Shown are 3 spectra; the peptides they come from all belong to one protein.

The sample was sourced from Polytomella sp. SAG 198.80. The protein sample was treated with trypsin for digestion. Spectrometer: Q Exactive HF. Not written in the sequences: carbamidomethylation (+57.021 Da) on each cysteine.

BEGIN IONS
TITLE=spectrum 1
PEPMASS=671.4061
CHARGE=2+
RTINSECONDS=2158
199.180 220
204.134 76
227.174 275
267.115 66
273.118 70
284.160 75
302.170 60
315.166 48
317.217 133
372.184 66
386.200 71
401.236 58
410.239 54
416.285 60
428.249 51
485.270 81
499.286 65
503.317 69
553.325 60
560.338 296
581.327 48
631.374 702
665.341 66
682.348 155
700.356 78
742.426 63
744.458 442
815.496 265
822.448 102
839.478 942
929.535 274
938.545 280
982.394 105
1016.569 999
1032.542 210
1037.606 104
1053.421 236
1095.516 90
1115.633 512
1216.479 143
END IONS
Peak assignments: y2 (204.13), y3 (317.22), y4 (416.29), y5 (503.32), y6 (560.34), y7 (631.37), y8 (744.46), y9 (815.50), y10 (929.54), y11 (1016.57), y12 (1115.63), b2 (227.17), b6-NH3 (581.33), a2 (199.18), SNA internal (273.12), AGSV internal (315.17), VSNA internal (372.18), SNAI internal (386.20)
Assignment: LLVSNAIAGSVIGK, firm

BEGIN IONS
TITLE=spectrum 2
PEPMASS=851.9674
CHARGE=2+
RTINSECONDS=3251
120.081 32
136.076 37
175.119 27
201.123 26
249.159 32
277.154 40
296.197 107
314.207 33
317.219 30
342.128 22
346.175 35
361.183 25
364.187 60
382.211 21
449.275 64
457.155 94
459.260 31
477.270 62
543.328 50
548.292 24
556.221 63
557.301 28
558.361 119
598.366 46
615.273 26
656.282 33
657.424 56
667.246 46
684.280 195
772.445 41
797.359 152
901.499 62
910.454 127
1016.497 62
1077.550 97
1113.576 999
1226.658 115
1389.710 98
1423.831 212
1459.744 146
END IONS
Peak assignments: y3 (317.22), y6 (558.36), y7 (657.42), y8 (772.45), y9 (901.50), y11 (1113.58), y12 (1226.66), y13 (1389.71), b2 (201.12), b3 (314.21), b4 (477.27), y11-H2O++ (548.29), b3-H2O (296.20), b4-H2O (459.26), a4 (449.28), LY-CO internal (249.16), LY internal (277.15), PDE internal (342.13), SLY-H2O internal (346.18), SLY internal (364.19), PDED internal (457.16), PDEDV internal (556.22), Imm-Y (136.08)
Assignment: LSLYLPDEDVGAILGK, firm

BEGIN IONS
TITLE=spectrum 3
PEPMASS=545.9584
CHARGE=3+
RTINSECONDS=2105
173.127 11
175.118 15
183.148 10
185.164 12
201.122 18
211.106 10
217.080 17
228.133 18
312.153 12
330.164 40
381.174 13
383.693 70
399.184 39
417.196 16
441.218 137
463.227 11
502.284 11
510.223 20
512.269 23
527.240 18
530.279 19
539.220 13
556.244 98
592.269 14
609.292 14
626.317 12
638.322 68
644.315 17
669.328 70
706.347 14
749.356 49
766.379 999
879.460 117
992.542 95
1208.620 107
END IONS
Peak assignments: y1 (175.12), y3 (441.22), y4 (556.24), y5 (669.33), y6 (766.38), y6++ (383.69), y7 (879.46), y8 (992.54), y10 (1208.62), b2 (228.13), b6 (644.32), y4-NH3 (539.22), y6-NH3 (749.36), b2-NH3 (211.11), SL-CO internal (173.13), SL internal (201.12), SE internal (217.08), LSE-H2O internal (312.15), LSE internal (330.16), SLSE internal (417.20), PIDH internal (463.23), PIDHE internal (592.27)
Assignment: VQSLSELIPIDHER, firm

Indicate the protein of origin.
K Homology domain-containing protein (PPAR00522_LOCUS8358, A0A7S0UXS2, Polytomella parva).

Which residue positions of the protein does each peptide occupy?
LLVSNAIAGSVIGK (28-41), VQSLSELIPIDHER (152-165), LSLYLPDEDVGAILGK (229-244).

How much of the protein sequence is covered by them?
The coverage comes to 44 of 345 residues, or 13%.